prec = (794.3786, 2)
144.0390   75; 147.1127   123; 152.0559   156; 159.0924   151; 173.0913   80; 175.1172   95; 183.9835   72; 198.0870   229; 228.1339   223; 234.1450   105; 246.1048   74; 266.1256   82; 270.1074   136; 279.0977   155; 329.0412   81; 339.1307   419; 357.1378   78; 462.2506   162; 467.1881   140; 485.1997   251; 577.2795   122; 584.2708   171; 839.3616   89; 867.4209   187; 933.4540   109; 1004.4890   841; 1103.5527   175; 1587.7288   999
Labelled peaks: 1004.4890: y9, 339.1307: b4-H2O, 485.1997: b5, 228.1339: int QV, 1103.5527: y10, 584.2708: b6, 462.2506: y4, 467.1881: b5-H2O, 270.1074: b3, 147.1127: y1, 577.2795: y5, 933.4540: y8, 234.1450: y2, 357.1378: b4
Top hit: [Gln->pyro-Glu]-QSASQVANEIDDISK
ID confidence: firm, 99%
Formula: C65H106N18O28; Calculated mass: 1586.7424 Da; Precursor error: +0.2 ppm; Protein: Nuclear anchorage protein 1 (anc-1, Q9N4M4); Organism: Caenorhabditis elegans

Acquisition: Sample: Caenorhabditis elegans. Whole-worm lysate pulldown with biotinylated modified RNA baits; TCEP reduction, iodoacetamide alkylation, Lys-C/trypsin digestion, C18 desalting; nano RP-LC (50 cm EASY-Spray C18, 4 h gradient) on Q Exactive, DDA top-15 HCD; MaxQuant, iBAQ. The sample: material: whole worm lysate, RNA bait pulldown; time: gravid adult; medium: NGM plates with E. coli HB101. Proteins were cut into peptides with trypsin. MS/MS acquired on Q Exactive. The software merged each recognised isotope cluster into one peak at charge 1.